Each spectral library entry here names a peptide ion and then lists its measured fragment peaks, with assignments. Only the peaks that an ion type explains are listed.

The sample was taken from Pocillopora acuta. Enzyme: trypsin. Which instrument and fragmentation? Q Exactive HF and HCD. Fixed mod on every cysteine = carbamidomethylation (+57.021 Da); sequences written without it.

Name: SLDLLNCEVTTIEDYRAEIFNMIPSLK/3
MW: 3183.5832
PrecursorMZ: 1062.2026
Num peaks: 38
227.176 4 LL internal
229.118 12 LD internal
260.196 5 y2
275.081 4 NC internal
280.164 5 IPS-18 internal
298.140 4 b3-18
298.177 5 IPS internal
316.150 87 b3
342.202 6 LDL internal
401.240 13 a4
404.124 6 NCE internal
411.225 11 b4-18
426.271 8 y4-18
429.234 29 b4
444.282 100 y4
514.327 6 a5
524.309 6 b5-18
542.319 8 b5
557.370 6 y5
791.429 12 y13^2
802.438 4 y7
816.384 4 b7
913.458 10 y15^2
949.500 4 y8
969.997 5 y16^2
1020.529 9 y17^2
1044.491 5 b9
1071.052 25 y18^2
1120.593 16 y19^2
1176.606 5 y20-17^2
1185.112 14 y20^2
1265.125 23 y21^2
1313.638 8 y22-17^2
1322.136 37 y22^2
1378.692 18 y23^2
1492.742 5 y25^2
1581.834 10 y13
1825.880 4 y15
Posterior probability: 99%

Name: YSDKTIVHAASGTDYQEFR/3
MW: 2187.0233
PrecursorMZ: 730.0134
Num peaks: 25
159.077 50 AS internal
175.119 38 y1
223.107 42 a2
226.118 23 y3^2
289.134 24 b5-18^2
322.187 24 y2
472.747 68 b8^2
508.262 46 b9^2
579.289 22 y4
691.311 51 y12^2
708.363 24 b6
724.015 24 prec-18^3
724.339 36 prec-17^3
742.353 54 y5
789.405 30 b7-18
807.423 46 b7
847.910 21 y15^2
857.392 38 y6
903.444 46 y16-17^2
958.427 19 y7
969.455 24 y17^2
1015.440 63 y8
1102.471 88 y9
1173.512 100 y10
1244.544 56 y11
Posterior probability: 99%